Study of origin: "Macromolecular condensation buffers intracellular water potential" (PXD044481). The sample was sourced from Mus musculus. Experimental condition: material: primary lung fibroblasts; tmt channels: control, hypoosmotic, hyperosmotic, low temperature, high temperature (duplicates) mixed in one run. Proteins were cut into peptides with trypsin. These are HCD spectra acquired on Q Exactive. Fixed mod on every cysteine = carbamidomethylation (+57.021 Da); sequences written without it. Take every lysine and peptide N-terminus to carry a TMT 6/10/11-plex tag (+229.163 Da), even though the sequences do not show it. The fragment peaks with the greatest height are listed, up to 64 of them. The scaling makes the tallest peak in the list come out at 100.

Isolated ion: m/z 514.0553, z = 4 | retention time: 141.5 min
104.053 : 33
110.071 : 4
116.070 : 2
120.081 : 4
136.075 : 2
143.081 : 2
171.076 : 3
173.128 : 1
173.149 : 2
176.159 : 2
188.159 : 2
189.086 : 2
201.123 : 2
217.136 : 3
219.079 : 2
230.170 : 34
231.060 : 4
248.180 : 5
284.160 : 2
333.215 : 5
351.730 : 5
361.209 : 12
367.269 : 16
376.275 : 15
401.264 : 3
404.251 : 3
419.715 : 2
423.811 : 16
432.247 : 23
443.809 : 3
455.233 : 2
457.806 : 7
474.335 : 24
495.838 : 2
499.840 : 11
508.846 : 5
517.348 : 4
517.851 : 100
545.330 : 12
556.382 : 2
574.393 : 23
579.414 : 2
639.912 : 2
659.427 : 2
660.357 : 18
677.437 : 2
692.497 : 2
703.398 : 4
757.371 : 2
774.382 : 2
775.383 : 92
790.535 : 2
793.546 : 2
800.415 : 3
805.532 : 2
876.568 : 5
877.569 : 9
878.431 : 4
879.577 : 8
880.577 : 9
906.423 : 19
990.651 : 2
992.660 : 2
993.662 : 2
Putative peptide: MALDDMISTLKK
P(correct): 99%
Formula: C82[13C]12H164N17[15N]3O25S2
Mass error: -0.5 ppm
Backbone bonds with an ion: 11 of 11
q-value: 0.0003
Source protein: T-complex protein 1 subunit gamma (Cct3, P80318)
Position in protein: 128-139
Protein's organism: Mus musculus
Measured neutral mass: 2052.192 Da
Fragment assignments:
* 376.275 = y(1)
* 367.269 = y(2) 2+
* 423.811 = y(3) 2+
* 474.335 = y(4) 2+
* 517.851 = y(5) 2+
* 574.393 = y(6) 2+
* 639.912 = y(7) 2+
* 361.209 = b(1)
* 432.247 = b(2)
* 545.330 = b(3)
* 660.357 = b(4)
* 775.383 = b(5)
* 906.423 = b(6)
* 508.846 = y(5)-H2O 2+
* 757.371 = b(5)-H2O
* 333.215 = a(1)
* 404.251 = a(2)
* 878.431 = a(6)
* 171.076 = int(ST-H2O)
* 173.128 = int(IS-CO)
* 189.086 = int(ST)
* 201.123 = int(IS)
* 231.060 = int(DD)
* 659.427 = int(STLK)
* 104.053 = immonium M
* 230.170 = cleaved tag